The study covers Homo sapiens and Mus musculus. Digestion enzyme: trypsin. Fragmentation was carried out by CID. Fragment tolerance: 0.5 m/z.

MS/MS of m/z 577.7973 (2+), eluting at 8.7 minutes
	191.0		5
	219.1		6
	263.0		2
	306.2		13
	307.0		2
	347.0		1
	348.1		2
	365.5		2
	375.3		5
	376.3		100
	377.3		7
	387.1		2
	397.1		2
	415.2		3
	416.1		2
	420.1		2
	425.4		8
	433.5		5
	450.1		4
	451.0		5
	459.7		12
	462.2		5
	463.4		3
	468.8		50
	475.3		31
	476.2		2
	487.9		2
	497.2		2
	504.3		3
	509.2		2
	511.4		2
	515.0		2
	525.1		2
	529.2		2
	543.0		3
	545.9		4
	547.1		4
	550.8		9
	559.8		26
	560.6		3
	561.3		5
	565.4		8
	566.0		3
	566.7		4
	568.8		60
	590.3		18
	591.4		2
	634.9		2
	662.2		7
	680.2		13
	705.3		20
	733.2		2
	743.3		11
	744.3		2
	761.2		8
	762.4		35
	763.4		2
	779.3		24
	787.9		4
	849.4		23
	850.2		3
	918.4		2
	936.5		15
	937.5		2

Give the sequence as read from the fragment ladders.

Precursor m/z = 577.7973, charge = 2+, neutral mass = 1153.580 Da.

y series from the C-terminal end, starting value H2O + H+ (19.018):
y1 376.3: +357.3 = K(+229.16)
y2 475.3: +99.0 = V
y3 590.3: +115.0 = D
y4 705.3: +115.0 = D
y5 762.4: +57.1 = G
y6 849.4: +87.0 = S
y7 936.5: +87.1 = S
Whole peptide (MH+) minus the last y ion: 218.1 = tentatively A + F, or A + M(+15.99), or M + S, order unknown

b ions in order from the N-terminus, measured from a proton (1.007):
b2 219.1: +218.1 = tentatively A + F, or A + M(+15.99), or M + S, order unknown
b3 306.2: +87.1 = S
b5 450.1: +143.9 = tentatively G + S, order unknown
b6 565.4: +115.3 = D
b7 680.2: +114.8 = D
b8 779.3: +99.1 = V
MH+ less water exceeds the last b ion by 357.3, corresponding to K(+229.16)

So far the sequence reads {218.1}SSGDDVK[TMT6plex], with masses in place of the unread parts.

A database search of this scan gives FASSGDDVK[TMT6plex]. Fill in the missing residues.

- FA: calculated 218.106, observed 218.1
Calculated mass 1153.582 Da; observed 1153.580 Da.

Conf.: near certain, 99%
Fragment ions: 376.3 = y1, 475.3 = y2, 590.3 = y3, 705.3 = y4, 762.4 = y5, 849.4 = y6, 425.4 = y6²⁺, 936.5 = y7, 468.8 = y7²⁺, 504.3 = y8²⁺, 219.1 = b2, 306.2 = b3, 450.1 = b5, 565.4 = b6, 680.2 = b7, 779.3 = b8, 459.7 = y7-H2O²⁺, 375.3 = b4-H2O, 547.1 = b6-H2O, 662.2 = b7-H2O, 761.2 = b8-H2O, 191.0 = a2, 568.8 = precursor-H2O²⁺, 377.3 = y1 13C, 476.2 = y2 13C, 591.4 = y3 13C, 763.4 = y5 13C, 850.2 = y6 13C, 937.5 = y7 13C